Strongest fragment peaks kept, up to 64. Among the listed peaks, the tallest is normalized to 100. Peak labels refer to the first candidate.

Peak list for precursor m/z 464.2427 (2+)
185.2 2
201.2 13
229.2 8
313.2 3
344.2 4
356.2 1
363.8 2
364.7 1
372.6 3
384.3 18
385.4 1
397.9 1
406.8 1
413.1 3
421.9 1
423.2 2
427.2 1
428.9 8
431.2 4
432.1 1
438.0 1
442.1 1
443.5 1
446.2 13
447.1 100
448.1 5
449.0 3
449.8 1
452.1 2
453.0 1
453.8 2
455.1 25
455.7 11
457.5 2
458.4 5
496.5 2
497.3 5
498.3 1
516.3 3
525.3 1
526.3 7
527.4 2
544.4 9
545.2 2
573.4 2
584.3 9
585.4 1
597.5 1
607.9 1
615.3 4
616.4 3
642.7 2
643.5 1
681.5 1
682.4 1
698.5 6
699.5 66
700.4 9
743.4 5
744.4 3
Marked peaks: 185.2 = y1 | 201.2 = a2 | 229.2 = b2 | 313.2 = y2 | 344.2 = b3 | 384.3 = y3 | 385.4 = y3+i | 431.2 = b4 | 432.1 = b4+i | 455.1 = prec-H2O²⁺ | 497.3 = y4 | 498.3 = y4+i | 516.3 = a5 | 526.3 = b5-H2O | 527.4 = b5-H2O+i | 544.4 = b5 | 545.2 = b5+i | 584.3 = y5 | 585.4 = y5+i | 615.3 = b6 | 699.5 = y6 | 700.4 = y6+i | 743.4 = b7
Match: DIDSLAQR[+10.0083]
Assignment confidence: almost certain, 99%
Modifications: a heavy SILAC label on R8 | Chemical formula: C31[13C]6H64N8[15N]4O15 | Calculated mass: 926.4697 Da | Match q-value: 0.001 | Protein's organism: Mus musculus

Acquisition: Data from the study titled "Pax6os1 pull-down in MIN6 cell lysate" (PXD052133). Material from Mus musculus was analysed. Sample conditions: strain: MIN6; material: cell lysate; treatment: RNA pull-down; bait: Pax6os1 (heavy) mixed with Slc16a1 3' UTR control (light). Protease: trypsin. The instrument in this experiment was Orbitrap Fusion; ions were fragmented by CID. Expect fragment mass errors of up to 0.5 m/z.